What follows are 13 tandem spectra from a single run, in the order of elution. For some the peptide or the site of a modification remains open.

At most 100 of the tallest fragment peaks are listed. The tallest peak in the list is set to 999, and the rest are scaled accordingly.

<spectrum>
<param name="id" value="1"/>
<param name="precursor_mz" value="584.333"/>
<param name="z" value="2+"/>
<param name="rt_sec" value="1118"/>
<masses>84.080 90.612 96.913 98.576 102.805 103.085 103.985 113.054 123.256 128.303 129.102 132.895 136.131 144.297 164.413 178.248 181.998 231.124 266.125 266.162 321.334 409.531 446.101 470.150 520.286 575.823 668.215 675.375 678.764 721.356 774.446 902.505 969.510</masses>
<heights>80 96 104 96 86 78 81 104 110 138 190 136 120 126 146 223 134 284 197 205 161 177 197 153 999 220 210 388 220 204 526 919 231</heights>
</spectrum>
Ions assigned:
| m/z | ion |
|---|---|
| 675.375 | y7 |
| 774.446 | y8 |
| 902.505 | y9 |
| 520.286 | y10++ |
| 266.162 | b2 |
| 575.823 | precursor-NH3++ |
| 266.125 | internal-HQ |
| 84.080 | Imm-K-NH3 |
Assignment: KHQVGAALSTR
Probability: 0.90
Next best: -
Formula: C49H86N18O15 | Bond coverage: 4 of 10

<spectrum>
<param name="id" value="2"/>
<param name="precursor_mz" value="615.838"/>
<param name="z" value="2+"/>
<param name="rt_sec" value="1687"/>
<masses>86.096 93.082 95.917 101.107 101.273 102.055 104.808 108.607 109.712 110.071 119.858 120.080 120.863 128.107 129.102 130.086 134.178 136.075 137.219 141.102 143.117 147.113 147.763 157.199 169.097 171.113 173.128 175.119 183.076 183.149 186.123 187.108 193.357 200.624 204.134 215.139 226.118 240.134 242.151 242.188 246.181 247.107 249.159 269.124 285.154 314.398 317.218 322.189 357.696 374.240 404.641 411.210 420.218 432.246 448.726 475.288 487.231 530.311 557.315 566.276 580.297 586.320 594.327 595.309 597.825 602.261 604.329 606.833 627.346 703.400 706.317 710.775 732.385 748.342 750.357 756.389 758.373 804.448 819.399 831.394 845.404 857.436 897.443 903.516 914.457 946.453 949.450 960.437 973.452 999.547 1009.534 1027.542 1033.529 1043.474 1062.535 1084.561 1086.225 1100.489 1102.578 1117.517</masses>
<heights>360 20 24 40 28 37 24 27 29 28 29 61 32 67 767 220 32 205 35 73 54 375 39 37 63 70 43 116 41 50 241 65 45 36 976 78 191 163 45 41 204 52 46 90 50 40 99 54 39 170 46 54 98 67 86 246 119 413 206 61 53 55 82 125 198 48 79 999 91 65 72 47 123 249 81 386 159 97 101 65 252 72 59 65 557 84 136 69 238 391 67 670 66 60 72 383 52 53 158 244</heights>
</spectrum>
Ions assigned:
| m/z | ion |
|---|---|
| 147.113 | y1 |
| 204.134 | y2 |
| 317.218 | y3 |
| 374.240 | y4 |
| 475.288 | y5 |
| 604.329 | y6 |
| 703.400 | y7 |
| 804.448 | y8 |
| 903.516 | y9 |
| 530.311 | y10++ |
| 627.346 | b5 |
| 756.389 | b6 |
| 857.436 | b7 |
| 914.457 | b8 |
| 1027.542 | b9 |
| 1084.561 | b10 |
| 129.102 | y1-H2O |
| 130.086 | y1-NH3 |
| 186.123 | y2-H2O |
| 187.108 | y2-NH3 |
| 586.320 | y6-H2O |
| 420.218 | b7-H2O++ |
| 448.726 | b8-H2O++ |
| 1009.534 | b9-H2O |
| 999.547 | a9 |
| 606.833 | precursor-H2O++ |
| 143.117 | internal-GL-CO |
| 171.113 | internal-GL |
| 86.096 | Imm-L/I |
| 101.107 | Imm-K |
| 102.055 | Imm-E |
Assignment: [Acetyl]-ERVTVETGLGK
Probability: 0.30
Next best: anything else 0.70

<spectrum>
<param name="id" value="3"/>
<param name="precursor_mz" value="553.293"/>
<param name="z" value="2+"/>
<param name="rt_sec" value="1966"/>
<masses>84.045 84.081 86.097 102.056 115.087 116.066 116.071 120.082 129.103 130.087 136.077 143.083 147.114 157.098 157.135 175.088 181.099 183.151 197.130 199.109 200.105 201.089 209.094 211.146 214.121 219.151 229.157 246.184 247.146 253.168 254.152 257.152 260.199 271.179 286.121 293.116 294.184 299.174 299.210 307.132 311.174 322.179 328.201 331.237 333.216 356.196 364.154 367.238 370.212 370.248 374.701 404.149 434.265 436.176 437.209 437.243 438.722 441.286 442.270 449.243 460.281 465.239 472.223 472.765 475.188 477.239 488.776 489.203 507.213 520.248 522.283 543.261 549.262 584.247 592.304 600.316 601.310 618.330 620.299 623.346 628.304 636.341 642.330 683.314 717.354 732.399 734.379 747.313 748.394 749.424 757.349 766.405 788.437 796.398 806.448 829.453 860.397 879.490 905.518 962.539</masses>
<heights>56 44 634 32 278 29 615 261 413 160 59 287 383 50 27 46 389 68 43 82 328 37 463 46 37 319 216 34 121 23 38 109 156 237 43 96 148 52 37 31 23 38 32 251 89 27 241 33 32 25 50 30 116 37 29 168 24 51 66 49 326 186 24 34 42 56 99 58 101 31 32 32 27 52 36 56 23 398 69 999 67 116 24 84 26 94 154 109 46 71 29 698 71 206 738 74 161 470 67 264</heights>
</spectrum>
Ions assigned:
| m/z | ion |
|---|---|
| 147.114 | y1 |
| 260.199 | y2 |
| 331.237 | y3 |
| 460.281 | y4 |
| 623.346 | y5 |
| 766.405 | y6 |
| 879.490 | y7 |
| 488.776 | y8++ |
| 129.103 | y1-H2O |
| 130.087 | y1-NH3 |
| 442.270 | y4-H2O |
| 748.394 | y6-H2O |
| 374.701 | y6-H2O++ |
| 209.094 | b2-H2O |
| 322.179 | b3-H2O |
| 465.239 | b4-H2O |
| 628.304 | b5-H2O |
| 757.349 | b6-H2O |
| 102.056 | a1 |
| 199.109 | a2 |
| 364.154 | internal-YEA |
| 436.176 | internal-E[Methyl]YE |
| 477.239 | internal-YEAI |
| 507.213 | internal-E[Methyl]YEA |
| 549.262 | internal-LE[Methyl]YE |
| 717.354 | internal-PLE[Methyl]YEA |
| 84.045 | Imm-E-H2O |
| 84.081 | Imm-K-NH3 |
| 86.097 | Imm-L/I |
| 136.077 | Imm-Y |
Assignment: EPLE[Methyl]YEAIK
Probability: 0.90
Next best: -
Formula: C51H80N10O17 | Bond coverage: 8 of 8

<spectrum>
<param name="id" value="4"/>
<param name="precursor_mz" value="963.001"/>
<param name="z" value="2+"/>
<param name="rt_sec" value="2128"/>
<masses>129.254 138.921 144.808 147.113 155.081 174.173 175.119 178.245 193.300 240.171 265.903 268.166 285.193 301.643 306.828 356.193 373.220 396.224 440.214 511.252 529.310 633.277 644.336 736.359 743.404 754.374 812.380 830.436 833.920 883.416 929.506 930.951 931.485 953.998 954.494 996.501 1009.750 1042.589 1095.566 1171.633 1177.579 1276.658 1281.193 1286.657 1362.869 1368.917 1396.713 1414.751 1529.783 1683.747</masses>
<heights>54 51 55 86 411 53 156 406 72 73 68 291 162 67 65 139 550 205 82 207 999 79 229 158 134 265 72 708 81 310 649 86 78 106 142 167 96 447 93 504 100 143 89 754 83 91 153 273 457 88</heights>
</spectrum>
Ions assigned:
| m/z | ion |
|---|---|
| 175.119 | y1 |
| 373.220 | y3 |
| 529.310 | y5 |
| 644.336 | y6 |
| 743.404 | y7 |
| 830.436 | y8 |
| 929.506 | y9 |
| 1042.589 | y10 |
| 1171.633 | y11 |
| 1286.657 | y12 |
| 1414.751 | y13 |
| 1529.783 | y14 |
| 155.081 | b2 |
| 268.166 | b3 |
| 396.224 | b4 |
| 511.252 | b5 |
| 754.374 | b7 |
| 883.416 | b8 |
| 996.501 | b9 |
| 1095.566 | b10 |
| 356.193 | y3-NH3 |
| 736.359 | b7-H2O |
| 240.171 | a3 |
| 953.998 | precursor-H2O++ |
| 954.494 | precursor-NH3++ |
Assignment: [Delta:H(2)C(2)]-AGLQDKDEIVSVDGVPTR
Probability: 0.85
Next best: anything else 0.15
Bond coverage: 14 of 17

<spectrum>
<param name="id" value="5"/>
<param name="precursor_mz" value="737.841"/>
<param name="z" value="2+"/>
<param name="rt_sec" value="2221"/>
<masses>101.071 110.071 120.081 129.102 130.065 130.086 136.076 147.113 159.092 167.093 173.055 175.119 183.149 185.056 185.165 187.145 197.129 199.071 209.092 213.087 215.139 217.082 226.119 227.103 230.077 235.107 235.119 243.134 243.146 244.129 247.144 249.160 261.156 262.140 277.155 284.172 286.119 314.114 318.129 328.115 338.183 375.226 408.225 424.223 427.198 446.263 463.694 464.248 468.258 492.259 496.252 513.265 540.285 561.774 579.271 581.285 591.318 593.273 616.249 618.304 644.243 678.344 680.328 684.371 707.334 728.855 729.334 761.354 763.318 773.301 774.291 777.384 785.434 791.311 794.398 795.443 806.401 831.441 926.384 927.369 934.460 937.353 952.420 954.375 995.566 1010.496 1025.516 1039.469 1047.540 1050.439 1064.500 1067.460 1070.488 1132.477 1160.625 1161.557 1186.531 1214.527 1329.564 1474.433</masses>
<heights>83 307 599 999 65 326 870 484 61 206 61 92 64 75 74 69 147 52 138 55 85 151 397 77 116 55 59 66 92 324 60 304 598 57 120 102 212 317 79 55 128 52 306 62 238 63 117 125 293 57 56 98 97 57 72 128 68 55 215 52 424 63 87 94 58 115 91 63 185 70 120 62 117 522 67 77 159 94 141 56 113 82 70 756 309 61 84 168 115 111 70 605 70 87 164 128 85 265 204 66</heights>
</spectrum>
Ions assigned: no assignments
Assignment: no confident match

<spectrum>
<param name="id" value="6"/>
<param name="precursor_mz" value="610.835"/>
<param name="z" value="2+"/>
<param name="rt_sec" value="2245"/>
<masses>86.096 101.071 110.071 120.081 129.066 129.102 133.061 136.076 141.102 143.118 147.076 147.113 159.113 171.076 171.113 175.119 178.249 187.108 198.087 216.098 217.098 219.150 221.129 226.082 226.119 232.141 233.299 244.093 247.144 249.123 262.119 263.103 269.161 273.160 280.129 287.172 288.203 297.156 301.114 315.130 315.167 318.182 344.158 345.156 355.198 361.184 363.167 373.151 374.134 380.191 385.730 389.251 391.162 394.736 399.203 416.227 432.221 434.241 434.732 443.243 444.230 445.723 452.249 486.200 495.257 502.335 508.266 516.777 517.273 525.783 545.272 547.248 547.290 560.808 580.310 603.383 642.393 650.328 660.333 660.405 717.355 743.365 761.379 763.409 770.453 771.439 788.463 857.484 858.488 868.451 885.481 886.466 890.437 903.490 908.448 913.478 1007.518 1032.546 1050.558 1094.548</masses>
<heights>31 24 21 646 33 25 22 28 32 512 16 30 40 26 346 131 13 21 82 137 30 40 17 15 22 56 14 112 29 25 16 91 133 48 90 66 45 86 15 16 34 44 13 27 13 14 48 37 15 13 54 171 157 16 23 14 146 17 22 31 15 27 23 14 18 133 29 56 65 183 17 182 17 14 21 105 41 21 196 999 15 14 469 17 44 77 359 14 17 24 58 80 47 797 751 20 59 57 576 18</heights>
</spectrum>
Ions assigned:
| m/z | ion |
|---|---|
| 175.119 | y1 |
| 288.203 | y2 |
| 389.251 | y3 |
| 502.335 | y4 |
| 603.383 | y5 |
| 660.405 | y6 |
| 788.463 | y7 |
| 394.736 | y7++ |
| 903.490 | y8 |
| 452.249 | y8++ |
| 1050.558 | y9 |
| 525.783 | y9++ |
| 171.113 | b2 |
| 318.182 | b3 |
| 642.393 | y6-H2O |
| 770.453 | y7-H2O |
| 771.439 | y7-NH3 |
| 385.730 | y7-H2O++ |
| 885.481 | y8-H2O |
| 886.466 | y8-NH3 |
| 443.243 | y8-H2O++ |
| 1032.546 | y9-H2O |
| 516.777 | y9-H2O++ |
| 517.273 | y9-NH3++ |
| 143.118 | a2 |
| 216.098 | internal-N[Deamidated]Q-CO |
| 219.150 | internal-VF-CO |
| 244.093 | internal-N[Deamidated]Q |
| 247.144 | internal-VF |
| 263.103 | internal-FN[Deamidated] |
| 301.114 | internal-N[Deamidated]QG |
| 391.162 | internal-FN[Deamidated]Q |
| 86.096 | Imm-L/I |
| 101.071 | Imm-Q |
| 120.081 | Imm-F |
Assignment: AVFN[Deamidated]QGTITIR
Probability: 0.99
Next best: -
Formula: C54H89N15O17 | Bond coverage: 9 of 10

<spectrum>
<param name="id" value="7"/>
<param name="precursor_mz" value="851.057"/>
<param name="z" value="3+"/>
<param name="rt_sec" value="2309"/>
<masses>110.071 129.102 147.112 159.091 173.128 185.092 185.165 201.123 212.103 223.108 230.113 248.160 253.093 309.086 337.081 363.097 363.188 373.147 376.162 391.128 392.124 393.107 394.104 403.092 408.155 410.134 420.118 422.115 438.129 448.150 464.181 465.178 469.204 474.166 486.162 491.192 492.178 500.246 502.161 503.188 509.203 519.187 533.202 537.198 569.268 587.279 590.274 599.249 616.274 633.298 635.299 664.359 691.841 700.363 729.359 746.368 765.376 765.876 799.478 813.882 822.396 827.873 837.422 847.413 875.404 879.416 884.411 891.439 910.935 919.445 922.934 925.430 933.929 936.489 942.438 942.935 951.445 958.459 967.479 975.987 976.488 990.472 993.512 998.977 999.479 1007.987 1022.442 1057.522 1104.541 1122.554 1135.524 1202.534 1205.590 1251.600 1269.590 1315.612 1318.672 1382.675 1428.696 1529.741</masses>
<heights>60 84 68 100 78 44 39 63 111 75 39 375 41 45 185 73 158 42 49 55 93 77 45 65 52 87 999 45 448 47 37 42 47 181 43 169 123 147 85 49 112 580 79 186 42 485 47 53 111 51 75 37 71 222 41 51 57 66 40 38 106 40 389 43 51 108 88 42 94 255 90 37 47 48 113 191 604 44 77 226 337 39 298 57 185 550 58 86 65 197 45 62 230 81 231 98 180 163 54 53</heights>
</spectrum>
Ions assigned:
| m/z | ion |
|---|---|
| 147.112 | y1 |
| 248.160 | y2 |
| 363.188 | y3 |
| 500.246 | y4 |
| 587.279 | y5 |
| 700.363 | y6 |
| 837.422 | y7 |
| 936.489 | y8 |
| 993.512 | y9 |
| 1122.554 | y10 |
| 1269.590 | y11 |
| 635.299 | y11++ |
| 1382.675 | y12 |
| 691.841 | y12++ |
| 1529.741 | y13 |
| 765.376 | y13++ |
| 822.396 | y14++ |
| 879.416 | y15++ |
| 922.934 | y16++ |
| 951.445 | y17++ |
| 1007.987 | y18++ |
| 1057.522 | y19++ |
| 337.081 | b3 |
| 438.129 | b4 |
| 537.198 | b5 |
| 129.102 | y1-H2O |
| 569.268 | y5-H2O |
| 976.488 | y9-NH3 |
| 1104.541 | y10-H2O |
| 1205.590 | y11-CH4SO |
| 1318.672 | y12-CH4SO |
| 813.882 | y14-NH3++ |
| 847.413 | y15-CH4SO++ |
| 919.445 | y17-CH4SO++ |
| 942.438 | y17-H2O++ |
| 942.935 | y17-NH3++ |
| 975.987 | y18-CH4SO++ |
| 998.977 | y18-H2O++ |
| 999.479 | y18-NH3++ |
| 420.118 | b4-H2O |
| 519.187 | b5-H2O |
| 309.086 | a3 |
| 410.134 | a4 |
| 509.203 | a5 |
| 173.128 | internal-TV-CO |
| 201.123 | internal-TV |
| 212.103 | internal-QT-H2O |
| 230.113 | internal-QT |
| 253.093 | internal-HD |
| 373.147 | internal-GSNN |
| 376.162 | internal-NNF |
| 110.071 | Imm-H |
| 765.876 | y13++ isotope |
Assignment: GC[Trioxidation]QTVIGSNNFLM[Oxidation]EGVHISHDTK
Probability: 0.85
Next best: anything else 0.15
Formula: C105H167N31O39S2 | Bond coverage: 20 of 22

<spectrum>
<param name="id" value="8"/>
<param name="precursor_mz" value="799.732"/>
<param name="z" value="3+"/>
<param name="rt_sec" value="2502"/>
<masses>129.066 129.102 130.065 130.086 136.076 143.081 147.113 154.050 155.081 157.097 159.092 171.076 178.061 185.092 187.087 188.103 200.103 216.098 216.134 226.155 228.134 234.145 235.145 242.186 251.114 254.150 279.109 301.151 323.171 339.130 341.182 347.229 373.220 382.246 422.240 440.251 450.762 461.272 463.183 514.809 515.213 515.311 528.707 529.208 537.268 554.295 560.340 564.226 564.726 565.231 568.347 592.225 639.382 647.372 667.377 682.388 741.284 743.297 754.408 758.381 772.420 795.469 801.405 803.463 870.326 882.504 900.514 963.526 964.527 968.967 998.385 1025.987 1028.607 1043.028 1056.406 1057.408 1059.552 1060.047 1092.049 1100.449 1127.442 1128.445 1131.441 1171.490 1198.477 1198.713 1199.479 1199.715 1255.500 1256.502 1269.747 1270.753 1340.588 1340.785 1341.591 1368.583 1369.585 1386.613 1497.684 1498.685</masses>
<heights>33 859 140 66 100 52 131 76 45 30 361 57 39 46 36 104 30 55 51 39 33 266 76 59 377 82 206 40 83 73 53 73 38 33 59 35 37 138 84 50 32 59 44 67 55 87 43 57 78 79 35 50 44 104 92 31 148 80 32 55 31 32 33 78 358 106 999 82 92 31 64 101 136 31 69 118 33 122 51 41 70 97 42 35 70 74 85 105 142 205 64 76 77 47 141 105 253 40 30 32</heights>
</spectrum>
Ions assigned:
| m/z | ion |
|---|---|
| 147.113 | y1 |
| 234.145 | y2 |
| 347.229 | y3 |
| 461.272 | y4 |
| 560.340 | y5 |
| 1043.028 | y19++ |
| 216.098 | b2 |
| 968.967 | b18++ |
| 1025.987 | b19++ |
| 129.102 | y1-H2O |
| 130.086 | y1-NH3 |
| 216.134 | y2-H2O |
| 188.103 | a2 |
| 136.076 | Imm-Y |
| 159.092 | Imm-W |
Assignment: NTPSYDEW[Oxidation]SAGFKPGIAVNLSK
Probability: 0.15
Next best: NTPSYDEWSAGFKP[Oxidation]GIAVNLSK 0.10; anything else 0.75
The fragments leave the site open.

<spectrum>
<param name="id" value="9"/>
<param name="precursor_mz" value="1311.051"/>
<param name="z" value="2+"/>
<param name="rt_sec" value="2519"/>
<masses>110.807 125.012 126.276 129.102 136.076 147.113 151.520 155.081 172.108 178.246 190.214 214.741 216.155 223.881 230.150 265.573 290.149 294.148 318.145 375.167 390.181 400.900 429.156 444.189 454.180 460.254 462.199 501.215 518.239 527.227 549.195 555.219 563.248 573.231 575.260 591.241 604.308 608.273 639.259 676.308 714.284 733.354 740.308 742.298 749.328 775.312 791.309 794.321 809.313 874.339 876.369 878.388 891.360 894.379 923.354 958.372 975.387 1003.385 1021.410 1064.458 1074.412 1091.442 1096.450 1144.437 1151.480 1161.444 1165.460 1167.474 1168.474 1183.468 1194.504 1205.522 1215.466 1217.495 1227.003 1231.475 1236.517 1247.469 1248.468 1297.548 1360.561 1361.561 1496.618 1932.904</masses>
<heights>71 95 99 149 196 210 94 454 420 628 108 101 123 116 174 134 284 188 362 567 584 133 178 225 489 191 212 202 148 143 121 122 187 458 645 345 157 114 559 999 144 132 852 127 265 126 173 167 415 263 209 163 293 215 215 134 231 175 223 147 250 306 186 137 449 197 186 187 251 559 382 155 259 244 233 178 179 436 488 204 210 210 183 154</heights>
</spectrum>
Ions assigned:
| m/z | ion |
|---|---|
| 147.113 | y1 |
| 294.148 | y2 |
| 454.180 | y3 |
| 639.259 | y5 |
| 740.308 | y6 |
| 958.372 | y7 |
| 1247.469 | y10 |
| 1360.561 | y11 |
| 129.102 | y1-H2O |
| 230.150 | y2-CH4SO |
| 390.181 | y3-CH4SO |
| 518.239 | y4-CH4SO |
| 575.260 | y5-CH4SO |
| 676.308 | y6-CH4SO |
| 894.379 | y7-CH4SO |
| 1183.468 | y10-CH4SO |
| 1168.474 | y20-H2O++ |
| 1217.495 | y21-NH3++ |
| 136.076 | Imm-Y |
| 1248.468 | y10 isotope |
| 1361.561 | y11 isotope |
Assignment: GLPGYGSEWNEAISSDW[Dioxidation]TGQC[Carbamidomethyl]M[Oxidation]K
Probability: 0.40
Next best: anything else 0.60

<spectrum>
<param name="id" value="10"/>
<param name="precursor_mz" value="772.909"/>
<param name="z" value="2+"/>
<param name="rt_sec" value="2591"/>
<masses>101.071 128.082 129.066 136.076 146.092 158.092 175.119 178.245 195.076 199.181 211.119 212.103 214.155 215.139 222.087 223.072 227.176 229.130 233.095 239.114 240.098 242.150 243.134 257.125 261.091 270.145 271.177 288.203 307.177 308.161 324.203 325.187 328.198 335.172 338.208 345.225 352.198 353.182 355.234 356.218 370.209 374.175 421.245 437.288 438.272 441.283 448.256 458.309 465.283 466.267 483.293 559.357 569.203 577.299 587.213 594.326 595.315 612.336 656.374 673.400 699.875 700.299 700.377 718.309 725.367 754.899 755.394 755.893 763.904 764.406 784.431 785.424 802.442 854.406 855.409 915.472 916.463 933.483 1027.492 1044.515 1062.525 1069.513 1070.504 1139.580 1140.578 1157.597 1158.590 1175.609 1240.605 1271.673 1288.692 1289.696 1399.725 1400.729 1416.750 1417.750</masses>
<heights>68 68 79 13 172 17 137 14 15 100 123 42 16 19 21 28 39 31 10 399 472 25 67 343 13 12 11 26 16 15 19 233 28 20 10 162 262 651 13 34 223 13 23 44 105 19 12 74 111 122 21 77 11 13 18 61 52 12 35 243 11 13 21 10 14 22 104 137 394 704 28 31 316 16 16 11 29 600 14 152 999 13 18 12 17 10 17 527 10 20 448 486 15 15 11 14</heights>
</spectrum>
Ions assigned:
| m/z | ion |
|---|---|
| 175.119 | y1 |
| 288.203 | y2 |
| 345.225 | y3 |
| 458.309 | y4 |
| 933.483 | y8 |
| 1062.525 | y9 |
| 1175.609 | y10 |
| 1288.692 | y11 |
| 1416.750 | y12 |
| 257.125 | b2 |
| 370.209 | b3 |
| 483.293 | b4 |
| 612.336 | b5 |
| 158.092 | y1-NH3 |
| 271.177 | y2-NH3 |
| 328.198 | y3-NH3 |
| 441.283 | y4-NH3 |
| 915.472 | y8-H2O |
| 916.463 | y8-NH3 |
| 1044.515 | y9-H2O |
| 1157.597 | y10-H2O |
| 1158.590 | y10-NH3 |
| 1271.673 | y11-NH3 |
| 1399.725 | y12-NH3 |
| 699.875 | y12-H2O++ |
| 239.114 | b2-H2O |
| 240.098 | b2-NH3 |
| 352.198 | b3-H2O |
| 353.182 | b3-NH3 |
| 465.283 | b4-H2O |
| 466.267 | b4-NH3 |
| 594.326 | b5-H2O |
| 595.315 | b5-NH3 |
| 101.071 | a1 |
| 229.130 | a2 |
| 763.904 | precursor-H2O++ |
| 199.181 | internal-LI-CO |
| 214.155 | internal-QL-CO |
| 215.139 | internal-IE-CO |
| 227.176 | internal-LI |
| 242.150 | internal-QL |
| 243.134 | internal-IE |
| 338.208 | internal-LIE-H2O |
| 355.234 | internal-QLI |
| 356.218 | internal-LIE |
| 764.406 | precursor-H2O++ isotope |
| 1289.696 | y11 isotope |
| 1400.729 | y12-NH3 isotope |
| 1417.750 | y12 isotope |
Assignment: QQLIEM[Oxidation]E[Methyl]NALGLR
Probability: 0.85
Next best: anything else 0.15
Formula: C65H113N19O22S | Bond coverage: 9 of 12

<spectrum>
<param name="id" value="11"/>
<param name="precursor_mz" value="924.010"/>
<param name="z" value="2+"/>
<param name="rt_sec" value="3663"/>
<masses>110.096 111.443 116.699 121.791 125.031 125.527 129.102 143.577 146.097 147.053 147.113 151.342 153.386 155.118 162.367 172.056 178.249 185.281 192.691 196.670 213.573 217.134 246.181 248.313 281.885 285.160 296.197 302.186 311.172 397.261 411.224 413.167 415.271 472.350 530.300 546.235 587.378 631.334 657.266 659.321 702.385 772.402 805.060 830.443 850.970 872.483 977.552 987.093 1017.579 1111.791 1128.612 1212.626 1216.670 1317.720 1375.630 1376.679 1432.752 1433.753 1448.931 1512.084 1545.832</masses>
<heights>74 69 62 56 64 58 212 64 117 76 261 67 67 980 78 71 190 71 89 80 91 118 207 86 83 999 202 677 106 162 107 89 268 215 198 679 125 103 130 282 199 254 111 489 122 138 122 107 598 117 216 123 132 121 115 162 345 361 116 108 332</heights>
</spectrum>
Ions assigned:
| m/z | ion |
|---|---|
| 147.113 | y1 |
| 246.181 | y2 |
| 472.350 | y4 |
| 587.378 | y5 |
| 1017.579 | y8 |
| 1216.670 | y10 |
| 1317.720 | y11 |
| 1432.752 | y12 |
| 1545.832 | y13 |
| 302.186 | b2 |
| 415.271 | b3 |
| 530.300 | b4 |
| 702.385 | b6 |
| 830.443 | b7 |
| 129.102 | y1-H2O |
| 1128.612 | y9-NH3 |
| 285.160 | b2-NH3 |
| 397.261 | b3-H2O |
| 146.097 | a1 |
| 546.235 | internal-PFWD |
| 659.321 | internal-PFWDL |
| 772.402 | internal-PFWDLL |
| 1433.753 | y12 isotope |
Assignment: [Delta:H(2)C(2)]-FKIDTAQPFWDLLVK
Probability: 0.85
Next best: anything else 0.15
Bond coverage: 10 of 14

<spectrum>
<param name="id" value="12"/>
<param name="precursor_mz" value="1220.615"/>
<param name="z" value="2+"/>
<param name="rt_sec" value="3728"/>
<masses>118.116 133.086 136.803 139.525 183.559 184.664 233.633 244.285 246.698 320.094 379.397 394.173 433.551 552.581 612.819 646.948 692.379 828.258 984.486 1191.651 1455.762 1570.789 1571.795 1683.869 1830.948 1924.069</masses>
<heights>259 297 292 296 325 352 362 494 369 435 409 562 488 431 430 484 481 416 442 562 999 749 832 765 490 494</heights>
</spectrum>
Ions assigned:
| m/z | ion |
|---|---|
| 692.379 | y5 |
| 1191.651 | y9 |
| 1455.762 | y11 |
| 1570.789 | y12 |
| 1683.869 | y13 |
| 1830.948 | y14 |
| 394.173 | b4-H2O |
| 1571.795 | y12 isotope |
Assignment: EPANPTFLDTYAW[Oxidation]ILFLQER
Probability: 0.35
Next best: anything else 0.65

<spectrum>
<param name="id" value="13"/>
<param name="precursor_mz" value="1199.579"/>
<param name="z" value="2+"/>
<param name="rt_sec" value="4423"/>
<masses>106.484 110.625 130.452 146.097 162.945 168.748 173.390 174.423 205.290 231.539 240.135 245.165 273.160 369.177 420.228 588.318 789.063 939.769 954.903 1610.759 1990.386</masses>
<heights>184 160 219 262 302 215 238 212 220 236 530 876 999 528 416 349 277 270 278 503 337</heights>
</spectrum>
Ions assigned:
| m/z | ion |
|---|---|
| 1610.759 | y13 |
| 273.160 | b2 |
| 420.228 | b3 |
| 588.318 | b5 |
| 245.165 | a2 |
| 240.135 | internal-PAA |
| 369.177 | internal-PAAE |
Assignment: [Delta:H(2)C(2)]-VFFPAAEPFGEYMYNYLVSK
Probability: 0.40
Next best: anything else 0.60

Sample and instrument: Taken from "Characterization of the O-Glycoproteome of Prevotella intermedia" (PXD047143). Organism of origin: Prevotella intermedia ATCC 25611 = DSM 20706. The sample: strain: ATCC 25611. The protease used was trypsin. Note that the instrument was Orbitrap Fusion Lumos.